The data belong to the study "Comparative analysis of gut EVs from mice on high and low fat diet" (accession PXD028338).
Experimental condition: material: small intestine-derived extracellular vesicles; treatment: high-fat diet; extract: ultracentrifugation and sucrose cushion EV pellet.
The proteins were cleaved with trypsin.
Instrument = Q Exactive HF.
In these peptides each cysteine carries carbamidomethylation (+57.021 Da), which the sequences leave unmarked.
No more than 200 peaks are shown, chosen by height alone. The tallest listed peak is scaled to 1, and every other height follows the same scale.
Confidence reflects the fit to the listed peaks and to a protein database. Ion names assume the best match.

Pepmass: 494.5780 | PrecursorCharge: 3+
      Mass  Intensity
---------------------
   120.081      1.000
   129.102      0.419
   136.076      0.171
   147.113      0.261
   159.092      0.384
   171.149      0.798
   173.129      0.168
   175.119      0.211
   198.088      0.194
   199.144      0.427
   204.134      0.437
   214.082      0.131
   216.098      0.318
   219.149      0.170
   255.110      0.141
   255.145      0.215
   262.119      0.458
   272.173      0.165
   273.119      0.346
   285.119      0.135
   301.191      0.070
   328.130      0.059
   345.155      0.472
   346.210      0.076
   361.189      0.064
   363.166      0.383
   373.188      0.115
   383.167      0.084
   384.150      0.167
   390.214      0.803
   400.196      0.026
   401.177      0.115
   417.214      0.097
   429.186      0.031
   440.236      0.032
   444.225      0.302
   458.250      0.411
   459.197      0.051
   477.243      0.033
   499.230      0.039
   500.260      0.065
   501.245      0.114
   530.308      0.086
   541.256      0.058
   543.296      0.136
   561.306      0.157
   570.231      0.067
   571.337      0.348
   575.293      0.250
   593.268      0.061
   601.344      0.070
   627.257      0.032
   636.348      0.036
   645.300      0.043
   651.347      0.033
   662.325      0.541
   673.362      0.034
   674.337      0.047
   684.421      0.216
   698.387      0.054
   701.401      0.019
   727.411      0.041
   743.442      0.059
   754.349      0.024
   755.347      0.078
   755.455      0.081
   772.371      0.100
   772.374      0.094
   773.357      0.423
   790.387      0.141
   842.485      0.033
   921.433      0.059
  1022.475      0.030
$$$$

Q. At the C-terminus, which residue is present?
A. Lysine, i.e. K.

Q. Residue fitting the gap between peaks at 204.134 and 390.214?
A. Measured gap 186.080 versus residue mass 186.079: a match to tryptophan (W).

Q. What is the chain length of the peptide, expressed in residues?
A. A total of 13 residues.

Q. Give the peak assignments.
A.
F immonium	120.081
y1-18	129.102
y1	147.113
W immonium	159.092
a2	171.149
int(NT-18)	198.088
b2	199.144
y2	204.134
int(NT)	216.098
int(QSG-18)	255.110
int(FN)	262.119
int(QSG)	273.119
int(FNT-18)	345.155
b3	346.210
int(VFN)	361.189
int(FNT)	363.166
y3-17	373.188
y3	390.214
int(QSGQ)	401.177
int(GQWG)	429.186
int(SGQW)	459.197
y4-18	500.260
y4-17	501.245
b5-18	543.296
b5	561.306
y5	575.293
y6-17	645.300
y6	662.325
b6-18	674.337
y7-18	772.374
y7-17	773.357
y7	790.387
y8	921.433
y9	1022.475

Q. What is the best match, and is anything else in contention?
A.
  VVFNTMQSGQWGK, probability 99%

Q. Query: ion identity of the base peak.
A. m/z 120.081 = F immonium; the immonium ion of phenylalanine.